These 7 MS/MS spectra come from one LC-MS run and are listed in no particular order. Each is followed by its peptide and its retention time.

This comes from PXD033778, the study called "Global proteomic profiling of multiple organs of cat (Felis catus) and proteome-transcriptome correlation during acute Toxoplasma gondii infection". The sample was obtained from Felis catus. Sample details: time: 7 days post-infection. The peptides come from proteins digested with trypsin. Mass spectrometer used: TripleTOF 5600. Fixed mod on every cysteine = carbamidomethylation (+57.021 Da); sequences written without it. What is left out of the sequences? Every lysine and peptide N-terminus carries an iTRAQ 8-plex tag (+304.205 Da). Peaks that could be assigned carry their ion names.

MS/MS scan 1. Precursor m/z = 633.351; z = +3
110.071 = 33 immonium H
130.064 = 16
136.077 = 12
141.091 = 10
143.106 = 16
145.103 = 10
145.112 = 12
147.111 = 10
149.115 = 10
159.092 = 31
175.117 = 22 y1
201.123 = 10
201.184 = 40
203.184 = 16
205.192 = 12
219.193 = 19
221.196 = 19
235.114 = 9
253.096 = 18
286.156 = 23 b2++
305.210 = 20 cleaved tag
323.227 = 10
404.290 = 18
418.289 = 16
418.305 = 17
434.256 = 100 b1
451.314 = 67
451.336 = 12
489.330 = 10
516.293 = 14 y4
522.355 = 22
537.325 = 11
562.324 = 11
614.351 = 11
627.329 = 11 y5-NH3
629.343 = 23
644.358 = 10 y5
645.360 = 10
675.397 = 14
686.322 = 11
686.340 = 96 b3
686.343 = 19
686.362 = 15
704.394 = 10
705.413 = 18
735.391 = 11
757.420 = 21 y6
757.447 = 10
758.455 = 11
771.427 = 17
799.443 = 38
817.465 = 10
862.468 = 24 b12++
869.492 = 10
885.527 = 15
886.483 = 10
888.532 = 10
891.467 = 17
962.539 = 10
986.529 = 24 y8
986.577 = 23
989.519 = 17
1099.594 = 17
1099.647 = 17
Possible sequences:
1) EHDILTQLQNNLR: firm, 99%
RT (min): 39.7

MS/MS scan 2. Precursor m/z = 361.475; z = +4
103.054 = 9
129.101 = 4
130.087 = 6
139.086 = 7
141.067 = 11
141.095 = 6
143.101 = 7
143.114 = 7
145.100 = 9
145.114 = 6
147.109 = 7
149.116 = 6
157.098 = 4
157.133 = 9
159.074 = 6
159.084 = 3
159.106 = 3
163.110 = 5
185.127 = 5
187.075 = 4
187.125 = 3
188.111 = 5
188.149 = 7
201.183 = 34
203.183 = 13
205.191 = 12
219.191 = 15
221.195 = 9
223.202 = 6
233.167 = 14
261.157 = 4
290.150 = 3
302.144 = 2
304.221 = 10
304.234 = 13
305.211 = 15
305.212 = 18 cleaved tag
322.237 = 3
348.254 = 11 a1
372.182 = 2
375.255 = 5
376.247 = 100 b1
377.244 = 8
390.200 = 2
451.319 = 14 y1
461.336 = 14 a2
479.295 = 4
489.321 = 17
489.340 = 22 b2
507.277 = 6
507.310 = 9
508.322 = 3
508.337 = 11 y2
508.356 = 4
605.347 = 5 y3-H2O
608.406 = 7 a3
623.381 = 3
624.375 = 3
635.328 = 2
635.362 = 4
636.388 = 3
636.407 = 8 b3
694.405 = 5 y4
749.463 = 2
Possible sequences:
1) AIFLADGK: firm, 99%
RT (min): 33.2

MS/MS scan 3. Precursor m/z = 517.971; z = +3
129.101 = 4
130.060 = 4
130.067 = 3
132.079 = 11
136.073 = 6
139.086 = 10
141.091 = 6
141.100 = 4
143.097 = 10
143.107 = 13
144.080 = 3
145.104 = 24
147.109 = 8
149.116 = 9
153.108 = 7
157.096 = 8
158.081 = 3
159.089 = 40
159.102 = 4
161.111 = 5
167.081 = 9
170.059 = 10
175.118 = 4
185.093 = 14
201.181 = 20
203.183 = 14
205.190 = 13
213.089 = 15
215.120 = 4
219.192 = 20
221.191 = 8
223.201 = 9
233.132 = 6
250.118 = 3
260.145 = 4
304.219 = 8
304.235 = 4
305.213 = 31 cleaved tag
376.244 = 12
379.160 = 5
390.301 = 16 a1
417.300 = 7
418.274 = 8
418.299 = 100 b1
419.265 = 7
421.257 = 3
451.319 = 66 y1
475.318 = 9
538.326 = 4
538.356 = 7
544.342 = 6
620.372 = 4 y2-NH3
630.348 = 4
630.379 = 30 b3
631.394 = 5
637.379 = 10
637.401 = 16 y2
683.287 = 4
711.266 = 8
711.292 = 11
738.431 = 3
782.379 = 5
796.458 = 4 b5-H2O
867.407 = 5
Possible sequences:
1) IPDPSTWK: good, 95%
RT (min): 33.0

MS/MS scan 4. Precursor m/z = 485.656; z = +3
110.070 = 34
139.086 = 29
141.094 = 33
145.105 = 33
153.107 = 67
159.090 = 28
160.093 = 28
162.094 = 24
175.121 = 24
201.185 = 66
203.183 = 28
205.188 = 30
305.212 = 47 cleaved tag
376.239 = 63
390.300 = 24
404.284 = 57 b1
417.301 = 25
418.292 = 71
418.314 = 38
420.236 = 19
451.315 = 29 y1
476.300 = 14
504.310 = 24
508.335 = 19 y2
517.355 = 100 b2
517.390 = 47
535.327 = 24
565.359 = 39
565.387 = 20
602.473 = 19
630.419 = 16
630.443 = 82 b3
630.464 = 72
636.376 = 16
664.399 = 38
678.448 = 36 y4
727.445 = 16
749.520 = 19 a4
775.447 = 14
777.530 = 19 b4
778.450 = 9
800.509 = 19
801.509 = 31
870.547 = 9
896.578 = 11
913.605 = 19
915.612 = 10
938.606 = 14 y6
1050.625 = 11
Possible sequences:
1) VILFGLGK: good, 95%
RT (min): 49.0

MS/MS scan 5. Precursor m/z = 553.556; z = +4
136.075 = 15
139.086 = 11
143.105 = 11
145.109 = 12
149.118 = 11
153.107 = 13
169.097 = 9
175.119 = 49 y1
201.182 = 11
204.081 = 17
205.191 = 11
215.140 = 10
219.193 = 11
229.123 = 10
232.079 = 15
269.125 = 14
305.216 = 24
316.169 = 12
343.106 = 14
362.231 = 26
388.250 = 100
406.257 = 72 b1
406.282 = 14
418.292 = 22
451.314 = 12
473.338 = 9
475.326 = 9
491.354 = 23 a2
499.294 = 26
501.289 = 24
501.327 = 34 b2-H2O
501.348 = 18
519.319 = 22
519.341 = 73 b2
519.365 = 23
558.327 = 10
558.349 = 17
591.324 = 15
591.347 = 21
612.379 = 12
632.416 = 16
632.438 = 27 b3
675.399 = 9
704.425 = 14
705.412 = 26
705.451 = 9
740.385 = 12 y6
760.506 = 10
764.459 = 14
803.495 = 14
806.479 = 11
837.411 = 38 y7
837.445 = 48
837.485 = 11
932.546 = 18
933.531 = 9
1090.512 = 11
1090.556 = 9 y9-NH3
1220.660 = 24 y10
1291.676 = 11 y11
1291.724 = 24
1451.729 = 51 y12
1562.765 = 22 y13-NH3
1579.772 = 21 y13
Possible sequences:
1) TILQCALNRPAFFAER: firm, 99%
RT (min): 42.9

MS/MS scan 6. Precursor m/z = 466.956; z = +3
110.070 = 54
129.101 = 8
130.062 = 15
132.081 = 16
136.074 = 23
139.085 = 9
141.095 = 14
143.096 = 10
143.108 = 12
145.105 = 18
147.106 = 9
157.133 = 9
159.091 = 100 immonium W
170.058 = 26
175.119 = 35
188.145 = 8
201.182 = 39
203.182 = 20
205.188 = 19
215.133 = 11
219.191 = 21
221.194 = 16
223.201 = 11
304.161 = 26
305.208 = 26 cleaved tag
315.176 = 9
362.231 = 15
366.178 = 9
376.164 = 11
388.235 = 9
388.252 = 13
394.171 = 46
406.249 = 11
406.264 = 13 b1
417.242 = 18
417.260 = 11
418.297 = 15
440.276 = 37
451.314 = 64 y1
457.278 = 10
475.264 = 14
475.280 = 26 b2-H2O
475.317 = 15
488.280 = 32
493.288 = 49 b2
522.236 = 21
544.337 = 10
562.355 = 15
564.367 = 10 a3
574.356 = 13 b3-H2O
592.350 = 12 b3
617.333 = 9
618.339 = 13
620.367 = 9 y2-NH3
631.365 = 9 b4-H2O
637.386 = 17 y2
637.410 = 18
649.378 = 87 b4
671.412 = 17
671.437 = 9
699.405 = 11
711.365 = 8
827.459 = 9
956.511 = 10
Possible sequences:
1) TSVGLWK: firm, 98%
RT (min): 30.7

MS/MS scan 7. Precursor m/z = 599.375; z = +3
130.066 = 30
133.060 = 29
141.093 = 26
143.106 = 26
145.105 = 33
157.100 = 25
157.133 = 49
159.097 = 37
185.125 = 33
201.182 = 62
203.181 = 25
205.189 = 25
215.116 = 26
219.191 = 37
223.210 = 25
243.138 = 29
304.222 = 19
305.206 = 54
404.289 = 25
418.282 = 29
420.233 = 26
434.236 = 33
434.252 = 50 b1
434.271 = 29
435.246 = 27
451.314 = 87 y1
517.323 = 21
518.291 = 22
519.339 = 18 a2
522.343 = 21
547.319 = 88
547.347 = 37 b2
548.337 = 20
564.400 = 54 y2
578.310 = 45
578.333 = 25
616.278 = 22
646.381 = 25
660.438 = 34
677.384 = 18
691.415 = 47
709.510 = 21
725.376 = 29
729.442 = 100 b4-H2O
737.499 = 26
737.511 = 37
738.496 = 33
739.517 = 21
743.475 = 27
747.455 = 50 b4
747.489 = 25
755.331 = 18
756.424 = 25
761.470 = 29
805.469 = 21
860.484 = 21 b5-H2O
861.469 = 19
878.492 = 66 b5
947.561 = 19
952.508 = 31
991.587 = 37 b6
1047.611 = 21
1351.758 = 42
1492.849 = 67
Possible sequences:
1) ELISMIQILK: firm, 99%
RT (min): 51.7